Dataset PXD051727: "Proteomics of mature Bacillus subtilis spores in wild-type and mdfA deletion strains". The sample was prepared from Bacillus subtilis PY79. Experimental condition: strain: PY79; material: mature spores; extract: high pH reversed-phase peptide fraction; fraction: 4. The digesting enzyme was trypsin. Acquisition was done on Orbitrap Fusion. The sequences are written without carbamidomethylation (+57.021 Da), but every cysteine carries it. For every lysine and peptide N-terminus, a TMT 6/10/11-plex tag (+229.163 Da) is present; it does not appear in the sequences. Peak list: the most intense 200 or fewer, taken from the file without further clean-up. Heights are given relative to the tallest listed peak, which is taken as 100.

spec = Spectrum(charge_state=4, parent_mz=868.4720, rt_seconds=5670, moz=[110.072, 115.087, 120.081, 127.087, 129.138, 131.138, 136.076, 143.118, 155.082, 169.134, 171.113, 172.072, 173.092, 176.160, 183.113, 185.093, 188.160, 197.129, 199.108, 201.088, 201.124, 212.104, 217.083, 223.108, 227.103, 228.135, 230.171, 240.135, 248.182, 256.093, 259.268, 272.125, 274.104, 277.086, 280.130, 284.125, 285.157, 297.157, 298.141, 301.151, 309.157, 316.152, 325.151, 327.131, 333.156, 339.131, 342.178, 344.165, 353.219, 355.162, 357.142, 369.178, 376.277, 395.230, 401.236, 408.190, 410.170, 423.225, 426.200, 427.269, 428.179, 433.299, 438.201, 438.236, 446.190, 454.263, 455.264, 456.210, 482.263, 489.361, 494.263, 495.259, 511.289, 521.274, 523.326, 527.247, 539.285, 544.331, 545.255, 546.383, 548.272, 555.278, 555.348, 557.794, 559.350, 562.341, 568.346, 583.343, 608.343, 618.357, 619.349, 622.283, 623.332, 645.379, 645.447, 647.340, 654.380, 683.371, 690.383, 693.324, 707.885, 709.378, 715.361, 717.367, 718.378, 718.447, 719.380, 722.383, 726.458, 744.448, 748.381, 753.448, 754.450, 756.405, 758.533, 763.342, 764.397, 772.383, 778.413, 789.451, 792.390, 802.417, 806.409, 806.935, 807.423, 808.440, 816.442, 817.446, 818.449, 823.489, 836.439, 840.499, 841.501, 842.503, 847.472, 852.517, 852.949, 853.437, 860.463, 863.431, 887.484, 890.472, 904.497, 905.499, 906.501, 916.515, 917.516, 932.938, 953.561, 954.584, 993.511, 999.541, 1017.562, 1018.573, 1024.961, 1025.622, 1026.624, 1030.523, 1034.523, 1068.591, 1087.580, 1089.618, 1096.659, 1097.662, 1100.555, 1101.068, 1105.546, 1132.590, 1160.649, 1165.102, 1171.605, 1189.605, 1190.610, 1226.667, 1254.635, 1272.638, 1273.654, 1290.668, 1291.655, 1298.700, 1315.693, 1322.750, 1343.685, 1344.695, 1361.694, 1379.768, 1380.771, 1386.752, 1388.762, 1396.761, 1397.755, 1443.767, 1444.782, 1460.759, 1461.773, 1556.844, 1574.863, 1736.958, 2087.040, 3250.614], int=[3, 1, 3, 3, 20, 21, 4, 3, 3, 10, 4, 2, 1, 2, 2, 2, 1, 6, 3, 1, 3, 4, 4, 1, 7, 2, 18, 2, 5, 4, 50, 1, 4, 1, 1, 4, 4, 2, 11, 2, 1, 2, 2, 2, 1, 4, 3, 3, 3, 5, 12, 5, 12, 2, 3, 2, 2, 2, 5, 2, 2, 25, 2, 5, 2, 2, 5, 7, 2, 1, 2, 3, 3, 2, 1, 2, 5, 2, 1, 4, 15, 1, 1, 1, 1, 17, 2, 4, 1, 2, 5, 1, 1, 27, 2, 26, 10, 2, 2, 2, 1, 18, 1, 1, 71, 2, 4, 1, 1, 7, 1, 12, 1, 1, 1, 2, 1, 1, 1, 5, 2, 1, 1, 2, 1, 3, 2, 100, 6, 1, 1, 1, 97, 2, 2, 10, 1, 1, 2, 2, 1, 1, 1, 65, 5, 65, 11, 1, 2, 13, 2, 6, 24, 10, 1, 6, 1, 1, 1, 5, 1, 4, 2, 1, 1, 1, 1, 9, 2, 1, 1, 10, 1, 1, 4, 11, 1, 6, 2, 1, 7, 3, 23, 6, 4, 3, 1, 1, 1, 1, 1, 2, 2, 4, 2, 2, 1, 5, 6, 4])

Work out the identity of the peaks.
* 376.277 = y(1)
* 433.299 = y(2)
* 562.341 = y(3)
* 709.378 = y(4)
* 808.440 = y(5)
* 905.499 = y(6)
* 1089.618 = y(8)
* 1160.649 = y(9)
* 1386.752 = y(11)
* 1443.767 = y(12)
* 401.236 = b(2)
* 548.272 = b(3)
* 647.340 = b(4)
* 718.378 = b(5)
* 817.446 = b(6)
* 916.515 = b(7)
* 1017.562 = b(8)
* 1132.590 = b(9)
* 1189.605 = b(10)
* 1290.668 = b(11)
* 1361.694 = b(12)
* 1460.759 = b(13)
* 544.331 = y(3)-H2O
* 645.379 = y(4)-CH4SO
* 744.448 = y(5)-CH4SO
* 841.501 = y(6)-CH4SO
* 887.484 = y(6)-H2O
* 954.584 = y(7)-CH4SO
* 1025.622 = y(8)-CH4SO
* 1096.659 = y(9)-CH4SO
* 1322.750 = y(11)-CH4SO
* 1379.768 = y(12)-CH4SO
* 583.343 = b(4)-CH4SO
* 654.380 = b(5)-CH4SO
* 753.448 = b(6)-CH4SO
* 852.517 = b(7)-CH4SO
* 953.561 = b(8)-CH4SO
* 1068.591 = b(9)-CH4SO
* 1171.605 = b(10)-H2O
* 1226.667 = b(11)-CH4SO
* 1272.638 = b(11)-H2O
* 1343.685 = b(12)-H2O
* 1396.761 = b(13)-CH4SO
* 619.349 = a(4)
* 690.383 = a(5)
* 789.451 = a(6)
* 127.087 = int. GP-CO
* 143.118 = int. VA-CO
* 155.082 = int. GP
* 169.134 = int. PV-CO
* 171.113 = int. VA
* 172.072 = int. GN
* 173.092 = int. TA
* 183.113 = int. VT-H2O
* 197.129 = int. PV
* 199.108 = int. PE-CO
* 201.088 = int. EA
* 201.124 = int. VT
* 217.083 = int. TD
* 227.103 = int. PE
* 228.135 = int. NI
* 256.093 = int. TDG-H2O
* 272.125 = int. EAA
* 274.104 = int. TDG
* 277.086 = int. M(ox)E
* 280.130 = int. PEA-H2O
* 284.125 = int. GPE
* 285.157 = int. LGN
* 298.141 = int. PEA
* 316.152 = int. VTD
* 342.178 = int. GLGN
* 344.165 = int. PVM(ox)
* 353.219 = int. AALP
* 355.162 = int. GPEA
* 369.178 = int. PEAA
* 482.263 = int. PEAAL
* 230.171 = whole tag
* 129.138 = tag reporter
* 131.138 = tag reporter
* 719.380 = b(5) iso1
* 754.450 = b(6)-CH4SO iso1
* 818.449 = b(6) iso1
* 842.503 = y(6)-CH4SO iso1
* 906.501 = y(6) iso1
* 917.516 = b(7) iso1
* 1018.573 = b(8) iso1
* 1026.624 = y(8)-CH4SO iso1
* 1097.662 = y(9)-CH4SO iso1
* 1190.610 = b(10) iso1
* 1344.695 = b(12)-H2O iso1
* 1380.771 = y(12)-CH4SO iso1
* 1397.755 = b(13)-CH4SO iso1
* 1444.782 = y(12) iso1
* 1461.773 = b(13) iso1

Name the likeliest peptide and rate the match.
GNM(ox)VAVVTDGTAVLGLGNIGPEAALPVM(ox)EGK (confidence 0.99)

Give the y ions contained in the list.
y1, y2, y3, y4, y5, y6, y8, y9, y11 and y12.

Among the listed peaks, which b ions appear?
b2, b3, b4, b5, b6, b7, b8, b9, b10, b11, b12 and b13.

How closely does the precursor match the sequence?
Theoretical m/z 868.4714; mass error +0.7 ppm.